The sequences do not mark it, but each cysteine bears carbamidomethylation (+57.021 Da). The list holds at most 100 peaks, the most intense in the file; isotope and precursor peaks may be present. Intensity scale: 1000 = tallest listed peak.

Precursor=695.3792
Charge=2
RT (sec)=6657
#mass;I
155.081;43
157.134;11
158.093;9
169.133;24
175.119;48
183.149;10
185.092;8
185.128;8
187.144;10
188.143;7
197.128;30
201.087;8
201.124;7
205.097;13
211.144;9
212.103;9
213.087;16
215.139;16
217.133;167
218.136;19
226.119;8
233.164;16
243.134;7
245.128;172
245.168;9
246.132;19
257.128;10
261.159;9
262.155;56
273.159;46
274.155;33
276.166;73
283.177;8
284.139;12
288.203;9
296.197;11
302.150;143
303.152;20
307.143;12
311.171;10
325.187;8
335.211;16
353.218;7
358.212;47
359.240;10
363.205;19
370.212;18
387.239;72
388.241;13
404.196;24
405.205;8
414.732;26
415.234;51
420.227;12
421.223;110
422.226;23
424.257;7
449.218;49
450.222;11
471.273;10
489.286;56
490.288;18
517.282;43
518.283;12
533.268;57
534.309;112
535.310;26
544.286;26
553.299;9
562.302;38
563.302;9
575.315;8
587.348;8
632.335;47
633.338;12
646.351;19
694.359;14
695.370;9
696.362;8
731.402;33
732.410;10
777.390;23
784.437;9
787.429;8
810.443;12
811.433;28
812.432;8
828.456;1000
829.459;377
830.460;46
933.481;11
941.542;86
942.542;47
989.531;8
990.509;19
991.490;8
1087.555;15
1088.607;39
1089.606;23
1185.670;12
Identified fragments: 175.119 y1, 276.166 y2, 405.205 y3, 533.268 y5, 632.335 y6, 731.402 y7, 828.456 y8, 414.732 y8²⁺, 941.542 y9, 471.273 y9²⁺, 1088.607 y10, 1185.670 y11, 205.097 b2, 302.150 b3, 449.218 b4, 562.302 b5, 158.093 y1-NH3, 810.443 y8-H2O, 811.433 y8-NH3, 284.139 b3-H2O, 544.286 b5-H2O, 274.155 a3, 421.223 a4, 534.309 a5, 155.081 GP internal, 169.133 PV-CO internal, 183.149 LP-CO internal, 197.128 PV internal, 201.087 AE internal, 211.144 LP internal, 217.133 PF-CO internal, 233.164 FL-CO internal, 245.128 PF internal, 261.159 FL internal, 296.197 PVV internal, 353.218 PVVG internal, 358.212 PFL internal, 415.234 GPFL internal, 424.257 PVVGA internal, 553.299 PVVGAE internal, 218.136 PF-CO internal iso1, 246.132 PF internal iso1, 303.152 b3 iso1, 422.226 a4 iso1, 450.222 b4 iso1, 535.310 a5 iso1, 563.302 b5 iso1, 633.338 y6 iso1, 732.410 y7 iso1, 812.432 y8-NH3 iso1, 829.459 y8 iso1, 830.460 y8 iso2, 942.542 y9 iso1, 1089.606 y10 iso1
Interpretation: FGPFLPVVGAETR
How sure: 99%
Next best: nothing close
PTMs: none
Formula: C66H100N16O17
Calculated monoisotopic mass: 1388.7452 Da
Mass error: -1.0 ppm
Backbone bonds with an ion: 10 of 12
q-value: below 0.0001
Protein: NADH ubiquinone oxidoreductase, putative (SPO3772, Q5LLZ2)
Residues: 171-183
Species: Ruegeria pomeroyi

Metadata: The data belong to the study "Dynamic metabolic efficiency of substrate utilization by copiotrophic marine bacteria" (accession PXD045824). The study's record names Alteromonas macleodii and Ruegeria pomeroyi DSS-3. Sample details: strain: DSS-3; material: cells; medium: acetate. For digestion, trypsin was used. Source instrument: Orbitrap Fusion.